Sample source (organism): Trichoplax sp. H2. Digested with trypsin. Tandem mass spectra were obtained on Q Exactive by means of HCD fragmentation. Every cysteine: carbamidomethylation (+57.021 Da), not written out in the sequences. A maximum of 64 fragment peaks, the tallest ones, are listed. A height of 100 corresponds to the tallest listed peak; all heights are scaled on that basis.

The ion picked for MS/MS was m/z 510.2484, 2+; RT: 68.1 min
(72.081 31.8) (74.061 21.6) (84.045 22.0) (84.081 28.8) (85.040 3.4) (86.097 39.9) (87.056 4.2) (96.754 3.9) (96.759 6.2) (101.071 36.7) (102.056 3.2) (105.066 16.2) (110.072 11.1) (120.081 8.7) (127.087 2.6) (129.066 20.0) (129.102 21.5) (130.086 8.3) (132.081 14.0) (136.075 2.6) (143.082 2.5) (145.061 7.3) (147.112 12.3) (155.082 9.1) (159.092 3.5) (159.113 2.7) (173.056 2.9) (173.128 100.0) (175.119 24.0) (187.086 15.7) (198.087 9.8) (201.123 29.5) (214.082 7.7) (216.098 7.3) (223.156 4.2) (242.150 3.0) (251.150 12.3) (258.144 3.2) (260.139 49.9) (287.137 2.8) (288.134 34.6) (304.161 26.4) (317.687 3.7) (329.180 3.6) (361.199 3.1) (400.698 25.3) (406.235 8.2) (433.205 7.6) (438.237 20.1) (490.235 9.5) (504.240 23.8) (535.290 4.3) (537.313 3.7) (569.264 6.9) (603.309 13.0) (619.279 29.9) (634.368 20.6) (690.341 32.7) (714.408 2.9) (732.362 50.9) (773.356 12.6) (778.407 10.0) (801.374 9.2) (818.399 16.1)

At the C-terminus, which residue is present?
It is arginine (R).

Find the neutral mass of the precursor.
First m/z − 1.00728, then × 2: 1018.482 Da.

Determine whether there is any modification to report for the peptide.
No, nothing to report.

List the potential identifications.
TWIENNSR
Posterior probability: 0.95

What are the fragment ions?
- 74.061: a1
- 84.045: imm. E-H2O
- 86.097: imm. L/I
- 87.056: imm. N
- 102.056: imm. E
- 159.092: imm. W
- 175.119: y1
- 260.139: a2
- 288.134: b2
- 490.235: y4
- 619.279: y5
- 732.362: y6
Probable second peptide in the scan: SLQSVAEER [z=2] - b2 201.123, y2 304.161, b3 329.180, y3 433.205, y4 504.240, y5 603.309, y6 690.341, y7 818.399